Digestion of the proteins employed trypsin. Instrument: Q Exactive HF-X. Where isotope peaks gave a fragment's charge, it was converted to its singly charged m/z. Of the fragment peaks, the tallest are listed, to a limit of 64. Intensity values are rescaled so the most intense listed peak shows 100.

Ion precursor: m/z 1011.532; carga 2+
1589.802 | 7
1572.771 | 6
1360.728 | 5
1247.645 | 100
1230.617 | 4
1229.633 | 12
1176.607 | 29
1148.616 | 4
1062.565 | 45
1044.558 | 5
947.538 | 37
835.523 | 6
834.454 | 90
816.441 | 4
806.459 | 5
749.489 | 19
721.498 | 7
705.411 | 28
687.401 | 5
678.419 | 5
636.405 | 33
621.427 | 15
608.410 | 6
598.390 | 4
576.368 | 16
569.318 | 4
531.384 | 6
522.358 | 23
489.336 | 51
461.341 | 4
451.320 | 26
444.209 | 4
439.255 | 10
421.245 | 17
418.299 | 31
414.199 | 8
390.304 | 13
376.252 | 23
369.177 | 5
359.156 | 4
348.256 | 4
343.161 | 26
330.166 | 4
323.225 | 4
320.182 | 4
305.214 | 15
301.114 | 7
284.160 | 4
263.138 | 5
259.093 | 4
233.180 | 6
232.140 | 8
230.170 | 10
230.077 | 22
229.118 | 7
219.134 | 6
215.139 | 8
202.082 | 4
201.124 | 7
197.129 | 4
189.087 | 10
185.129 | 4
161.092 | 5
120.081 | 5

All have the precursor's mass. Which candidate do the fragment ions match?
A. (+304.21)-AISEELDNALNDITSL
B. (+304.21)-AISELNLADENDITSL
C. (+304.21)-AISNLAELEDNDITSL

Pick A, (+304.21)-AISEELDNALNDITSL. Matched ions (b and y): 13 for A, 8 for B and 7 for C.

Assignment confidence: 99%
Peak assignments:
int TS-CO: 161.092
int AL: 185.129
int TS: 189.087
int IT-H2O: 197.129
y2-H2O: 201.124
int DN-CO: 202.082
int IT: 215.139
y2: 219.134
int LD: 229.118
int DN: 230.077
int EE: 259.093
int DNA: 301.114
tag ion: 305.214
y3: 320.182
int ISE: 330.166
int LDN: 343.161
a1: 348.256
b1: 376.252
int LDNA: 414.199
int NDIT: 444.209
a2: 461.341
b2: 489.336
b3: 576.368
b4-H2O: 687.401
b4: 705.411
a5: 806.459
b5-H2O: 816.441
b5: 834.454
b6: 947.538
b7-H2O: 1044.558
b7: 1062.565
a8: 1148.616
b8: 1176.607
b9-H2O: 1229.633
b9-NH3: 1230.617
b9: 1247.645
b10: 1360.728
b12-NH3: 1572.771
b12: 1589.802